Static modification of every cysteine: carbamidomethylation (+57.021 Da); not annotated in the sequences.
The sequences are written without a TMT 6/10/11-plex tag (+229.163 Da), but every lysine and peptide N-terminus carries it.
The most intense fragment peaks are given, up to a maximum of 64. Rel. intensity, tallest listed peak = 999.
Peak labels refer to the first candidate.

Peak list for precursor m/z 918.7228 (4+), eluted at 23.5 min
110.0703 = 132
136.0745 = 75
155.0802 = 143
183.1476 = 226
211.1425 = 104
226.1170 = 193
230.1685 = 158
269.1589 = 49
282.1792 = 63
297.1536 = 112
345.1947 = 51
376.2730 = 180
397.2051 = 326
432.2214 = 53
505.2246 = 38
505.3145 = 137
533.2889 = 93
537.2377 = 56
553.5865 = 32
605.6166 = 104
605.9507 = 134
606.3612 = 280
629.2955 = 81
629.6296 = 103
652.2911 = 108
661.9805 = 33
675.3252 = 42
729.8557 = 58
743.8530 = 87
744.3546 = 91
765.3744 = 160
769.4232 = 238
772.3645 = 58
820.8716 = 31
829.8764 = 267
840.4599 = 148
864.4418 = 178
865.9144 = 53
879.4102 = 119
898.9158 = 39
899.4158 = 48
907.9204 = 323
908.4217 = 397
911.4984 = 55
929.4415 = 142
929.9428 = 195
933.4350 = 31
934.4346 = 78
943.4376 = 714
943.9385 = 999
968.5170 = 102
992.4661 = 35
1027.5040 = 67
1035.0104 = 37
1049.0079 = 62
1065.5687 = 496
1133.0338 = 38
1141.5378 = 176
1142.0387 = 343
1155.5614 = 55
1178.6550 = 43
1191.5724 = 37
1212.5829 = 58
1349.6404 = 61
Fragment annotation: 110.0703 -> imm(H), 136.0745 -> imm(Y), 155.0802 -> int. PG, 183.1476 -> int. PI-CO, 211.1425 -> int. PI, 226.1170 -> int. GAP, 230.1685 -> whole tag, 282.1792 -> int. API, 297.1536 -> int. PGAA, 345.1947 -> b1, 376.2730 -> y1, 397.2051 -> int. PIAD, 505.2246 -> b2, 505.3145 -> y2, 533.2889 -> y8^2, 553.5865 -> b12^3, 605.6166 -> b14^3, 605.9507 -> b14^3 M+1, 606.3612 -> y3, 629.2955 -> b15^3, 629.6296 -> b15^3 M+1, 652.2911 -> b3, 675.3252 -> b9^2, 743.8530 -> b10^2, 744.3546 -> b10^2 M+1, 765.3744 -> b4, 769.4232 -> y4, 772.3645 -> b11^2, 820.8716 -> b12-H2O^2, 829.8764 -> b12^2, 840.4599 -> y5, 864.4418 -> b5, 879.4102 -> b13^2, 898.9158 -> b14-H2O^2, 899.4158 -> b14-NH3^2, 907.9204 -> b14^2, 908.4217 -> b14^2 M+1, 911.4984 -> y6, 934.4346 -> b15-H2O^2, 943.4376 -> b15^2, 943.9385 -> b15^2 M+1, 968.5170 -> y7, 1027.5040 -> b6, 1065.5687 -> y8, 1133.0338 -> b19-NH3^2, 1141.5378 -> b19^2, 1142.0387 -> b19^2 M+1, 1155.5614 -> b7, 1178.6550 -> y9, 1212.5829 -> b8, 1349.6404 -> b9
What it could be: {"DCFIVYQGHHGDVGAPIADVILPGAAYTEK": 0.99}
Mods: only the fixed ones
Chemical formula: C161[13C]8H257N39[15N]2O48S
Matched intensity: 91%
Bond coverage: 25 of 29
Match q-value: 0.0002
Measured neutral mass: 3670.862 Da

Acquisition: Enzyme used for proteolysis: trypsin. MS/MS fragmentation: HCD.